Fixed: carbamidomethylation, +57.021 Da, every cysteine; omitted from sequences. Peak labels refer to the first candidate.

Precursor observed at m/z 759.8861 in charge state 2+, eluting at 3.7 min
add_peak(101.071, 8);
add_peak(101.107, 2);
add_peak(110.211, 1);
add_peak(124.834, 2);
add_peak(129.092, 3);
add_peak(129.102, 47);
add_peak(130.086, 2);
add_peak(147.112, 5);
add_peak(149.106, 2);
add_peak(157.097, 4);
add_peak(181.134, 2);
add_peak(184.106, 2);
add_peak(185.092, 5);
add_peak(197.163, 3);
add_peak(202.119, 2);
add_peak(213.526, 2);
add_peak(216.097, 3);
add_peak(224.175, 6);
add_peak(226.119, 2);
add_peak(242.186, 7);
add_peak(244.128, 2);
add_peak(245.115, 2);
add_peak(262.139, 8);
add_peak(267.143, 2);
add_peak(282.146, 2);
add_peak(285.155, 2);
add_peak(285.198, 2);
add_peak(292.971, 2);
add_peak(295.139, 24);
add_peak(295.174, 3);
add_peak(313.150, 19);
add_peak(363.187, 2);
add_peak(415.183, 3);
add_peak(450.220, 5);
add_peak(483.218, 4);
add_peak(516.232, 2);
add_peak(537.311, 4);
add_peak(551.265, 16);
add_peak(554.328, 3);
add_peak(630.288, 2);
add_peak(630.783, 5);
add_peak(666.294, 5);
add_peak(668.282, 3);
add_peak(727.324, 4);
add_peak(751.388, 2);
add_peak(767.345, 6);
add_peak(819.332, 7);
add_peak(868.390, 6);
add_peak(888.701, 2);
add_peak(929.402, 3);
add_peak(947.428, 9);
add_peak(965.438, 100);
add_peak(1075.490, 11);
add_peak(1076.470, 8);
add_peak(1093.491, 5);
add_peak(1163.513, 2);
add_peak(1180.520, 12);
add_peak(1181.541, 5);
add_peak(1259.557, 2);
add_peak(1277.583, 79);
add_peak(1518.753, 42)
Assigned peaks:
- 147.11: y1
- 262.14: y2
- 363.19: y3
- 450.22: y4
- 551.27: y5
- 666.29: y6
- 767.35: y7
- 868.39: y8
- 965.44: y9
- 483.22: y9++
- 1093.49: y10
- 1180.52: y11
- 1277.58: y12
- 242.19: b2
- 554.33: b5
- 129.10: y1-H2O
- 130.09: y1-NH3
- 244.13: y2-H2O
- 245.12: y2-NH3
- 947.43: y9-H2O
- 1075.49: y10-H2O
- 1076.47: y10-NH3
- 1163.51: y11-NH3
- 1259.56: y12-H2O
- 630.29: y12-H2O++
- 630.78: y12-NH3++
- 224.18: b2-H2O
- 537.31: b5-NH3
- 101.11: a1
- 1518.75: p
- 157.10: int(PS-CO)
- 185.09: int(PS)
- 216.10: int(SQ)
- 226.12: int(QP)
- 295.14: int(PSQ-H2O)
- 313.15: int(PSQ)
- 415.18: int(PTTD)
- 516.23: int(PTTDT)
- 101.07: imm Q
First choice: KLPSQPTTDTSTDK [99%]
Formula: C63H107N17O26 | Calculated monoisotopic mass: 1517.7573 Da | Share of listed intensity explained: 90% | Bonds covered: 12 of 13 | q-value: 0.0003 | Observed mass: 1517.758 Da | Order not shown by the fragments: K1-L2

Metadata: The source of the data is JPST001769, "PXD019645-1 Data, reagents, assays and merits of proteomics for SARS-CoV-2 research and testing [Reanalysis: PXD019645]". enzyme=trypsin. The instrument in this experiment was Orbitrap Fusion Lumos.